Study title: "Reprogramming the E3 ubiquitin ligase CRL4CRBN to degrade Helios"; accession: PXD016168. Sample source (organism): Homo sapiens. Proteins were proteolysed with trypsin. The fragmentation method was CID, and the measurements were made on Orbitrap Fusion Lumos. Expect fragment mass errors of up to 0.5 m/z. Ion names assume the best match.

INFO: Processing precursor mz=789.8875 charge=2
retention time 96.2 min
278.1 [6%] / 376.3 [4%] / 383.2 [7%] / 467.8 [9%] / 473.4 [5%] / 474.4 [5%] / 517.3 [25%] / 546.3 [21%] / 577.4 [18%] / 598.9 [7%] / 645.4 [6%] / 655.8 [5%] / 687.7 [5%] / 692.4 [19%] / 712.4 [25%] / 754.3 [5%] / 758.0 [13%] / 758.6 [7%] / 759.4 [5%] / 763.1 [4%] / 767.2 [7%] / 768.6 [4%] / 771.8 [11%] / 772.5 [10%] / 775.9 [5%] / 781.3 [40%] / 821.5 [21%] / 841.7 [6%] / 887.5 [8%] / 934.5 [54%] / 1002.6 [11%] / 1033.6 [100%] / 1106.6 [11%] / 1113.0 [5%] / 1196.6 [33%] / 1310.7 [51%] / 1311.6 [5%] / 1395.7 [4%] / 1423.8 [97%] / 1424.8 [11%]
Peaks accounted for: 383.2 y3 +NIH, 546.3 y4 +Y, 645.4 y5 +V, 758.6 y6 +L, 887.5 y7 +E, 1002.6 y8 +D, 577.4 b3 +(+229.16)-MTD, 692.4 b4 +D, 821.5 b5 +E, 934.5 b6 +L, 1033.6 b7 +V, 1196.6 b8 +Y, 1310.7 b9 +N, 1423.8 b10 +I, 1395.7 a10, 781.3 parent-H2O^2+, 1311.6 b9 13C, 1424.8 b10 13C
Interpretation: (+229.16)-MTDDELVYNIH
How sure: 99%
Modifications: a TMT 6/10/11-plex tag on the N-terminus
Monoisotopic mass: 1577.7598 Da
Mass error: +0.4 ppm
Explained intensity: 74%
Cleavages seen: 8 of 10
Organism: Homo sapiens
Precursor neutral mass: 1577.760 Da
Peptide ends: one end was not made by the enzyme